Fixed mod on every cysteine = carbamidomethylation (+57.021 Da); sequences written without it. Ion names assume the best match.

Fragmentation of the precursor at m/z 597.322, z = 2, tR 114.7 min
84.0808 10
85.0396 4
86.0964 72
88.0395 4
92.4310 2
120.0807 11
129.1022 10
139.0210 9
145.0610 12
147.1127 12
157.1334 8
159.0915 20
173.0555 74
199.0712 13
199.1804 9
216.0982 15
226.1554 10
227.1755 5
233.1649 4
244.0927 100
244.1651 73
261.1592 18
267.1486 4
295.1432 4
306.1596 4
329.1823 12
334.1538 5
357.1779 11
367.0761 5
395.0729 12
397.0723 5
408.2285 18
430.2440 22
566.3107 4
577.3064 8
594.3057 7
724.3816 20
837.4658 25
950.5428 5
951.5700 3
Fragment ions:
84.0808	immonium K-NH3
86.0964	immonium L/I
88.0395	a1
120.0807	immonium F
129.1022	y1-H2O
145.0610	a2
147.1127	y1
159.0915	immonium W
173.0555	b2
199.1804	internal IL-CO
216.0982	a3
226.1554	y2-H2O
227.1755	internal IL
233.1649	internal LF-CO
244.0927	b3
244.1651	y2
261.1592	internal LF
267.1486	internal FF-CO
295.1432	internal FF
306.1596	internal FW-CO
329.1823	a4
334.1538	internal FW
357.1779	b4
408.2285	internal LFF
430.2440	y3
594.3057	internal LFFW
724.3816	y5
837.4658	y6
950.5428	y7
Best match: S[+27.9949]GAILFFWPK - 45%; or [+27.9949]-SGAILFFWPK - 40%

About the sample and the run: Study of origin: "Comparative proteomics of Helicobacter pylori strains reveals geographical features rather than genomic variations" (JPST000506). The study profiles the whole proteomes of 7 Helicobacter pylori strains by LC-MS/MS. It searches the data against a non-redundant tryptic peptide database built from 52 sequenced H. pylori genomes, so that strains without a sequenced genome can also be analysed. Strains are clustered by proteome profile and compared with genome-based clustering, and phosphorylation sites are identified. Experimental condition: organism: Helicobacter pylori. Proteins were proteolysed with trypsin.